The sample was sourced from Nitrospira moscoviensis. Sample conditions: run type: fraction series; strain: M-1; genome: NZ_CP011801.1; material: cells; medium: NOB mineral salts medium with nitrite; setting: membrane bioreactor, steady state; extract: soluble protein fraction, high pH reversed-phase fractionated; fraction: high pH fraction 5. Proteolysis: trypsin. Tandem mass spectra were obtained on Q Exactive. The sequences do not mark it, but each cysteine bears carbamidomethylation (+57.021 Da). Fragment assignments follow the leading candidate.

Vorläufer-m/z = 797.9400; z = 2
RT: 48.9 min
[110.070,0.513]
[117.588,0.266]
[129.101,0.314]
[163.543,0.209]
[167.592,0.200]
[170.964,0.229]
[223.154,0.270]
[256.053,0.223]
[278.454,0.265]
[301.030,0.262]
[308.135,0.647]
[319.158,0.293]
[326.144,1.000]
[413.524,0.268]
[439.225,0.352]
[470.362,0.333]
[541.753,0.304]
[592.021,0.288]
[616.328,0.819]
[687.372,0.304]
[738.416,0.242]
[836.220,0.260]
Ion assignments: immonium H 110.07 | y1-18 129.10 | b3-18 308.14 | y3 319.16 | b3 326.14 | b4 439.23 | y6 616.33 | y7 687.37 | b7 738.42
Matches:
* TSHITVVVAAPSLDGK, probability 90%
Modifications: none | Monoisotopic mass: 1593.8726 Da | Error: -4.5 ppm | Backbone bonds with an ion: 6 of 15 | From protein: Large ribosomal subunit protein uL22 (rplV, A0A0K2G9U8) | Location: 101-116 | Protein's organism: Nitrospira moscoviensis